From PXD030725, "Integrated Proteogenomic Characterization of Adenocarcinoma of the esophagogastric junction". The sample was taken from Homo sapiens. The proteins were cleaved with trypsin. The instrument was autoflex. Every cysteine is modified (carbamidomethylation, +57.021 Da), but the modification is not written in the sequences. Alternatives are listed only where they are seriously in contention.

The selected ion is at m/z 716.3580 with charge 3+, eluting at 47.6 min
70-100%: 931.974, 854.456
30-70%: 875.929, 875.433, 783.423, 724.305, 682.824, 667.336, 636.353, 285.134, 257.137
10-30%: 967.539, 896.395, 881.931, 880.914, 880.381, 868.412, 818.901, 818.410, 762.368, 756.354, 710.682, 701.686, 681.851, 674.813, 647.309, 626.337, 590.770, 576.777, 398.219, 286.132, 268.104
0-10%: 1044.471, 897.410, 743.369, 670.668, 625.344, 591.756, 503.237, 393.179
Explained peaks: 636.353 y5+; 783.423 y6+; 854.456 y7+; 967.539 y8+; 681.851 y12++; 818.410 y14++; 875.433 y15++; 931.974 y16++; 667.336 y17+++; 285.134 b2+; 398.219 b3+; 625.344 b5+; 590.770 b10++; 647.309 b11++; 682.824 b12++; 756.354 b13++; 257.137 a2+; 710.682 precursor-NH3+++; 875.929 y15++ 13C
Likeliest peptide: FHINLCSGNHIAFHLNPR
Est. probability: 0.99
Elemental formula: C96H143N31O24S
Calculated mass: 2146.0643 Da
Protein's organism: Homo sapiens